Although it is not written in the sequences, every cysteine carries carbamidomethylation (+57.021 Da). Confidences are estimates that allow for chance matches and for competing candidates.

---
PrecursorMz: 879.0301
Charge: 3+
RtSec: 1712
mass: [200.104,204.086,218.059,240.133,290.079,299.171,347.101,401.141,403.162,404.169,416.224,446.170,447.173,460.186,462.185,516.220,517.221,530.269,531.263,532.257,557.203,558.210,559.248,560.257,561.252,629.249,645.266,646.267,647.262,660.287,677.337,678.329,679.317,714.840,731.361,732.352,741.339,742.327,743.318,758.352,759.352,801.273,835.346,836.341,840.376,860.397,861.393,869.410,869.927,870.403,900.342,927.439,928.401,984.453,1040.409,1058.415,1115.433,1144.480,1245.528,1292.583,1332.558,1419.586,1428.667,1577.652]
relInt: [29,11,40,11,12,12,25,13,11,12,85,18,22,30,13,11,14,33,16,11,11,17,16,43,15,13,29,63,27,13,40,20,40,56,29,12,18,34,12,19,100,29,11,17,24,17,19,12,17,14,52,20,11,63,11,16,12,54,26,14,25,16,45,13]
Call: NHM(+15.99)CGNAVSAGTSSTCGSYFNPGSR (0.95)
Calculated mass: 2634.0646 Da | Bond coverage: 13 of 24 | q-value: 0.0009 | Measured neutral mass: 2634.068 Da | Termini: one end was not made by the enzyme | Order not fixed by the main ion series: N1-A7, S9-A10, S18-Y19, P22-R25
Peak annotations: 200.104 (y4-NH3++), 401.141 (b7++), 416.224 (y4), 530.269 (y5), 677.337 (y6), 801.273 (b7), 836.341 (b8-CH4SO), 900.342 (b8), 927.439 (y8), 984.453 (y9), 1040.409 (b10-H2O), 1058.415 (b10), 1115.433 (b11), 1144.480 (y10), 1245.528 (y11), 1332.558 (y12), 1419.586 (y13), 1577.652 (y15)

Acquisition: Enzymatic digestion was performed using trypsin.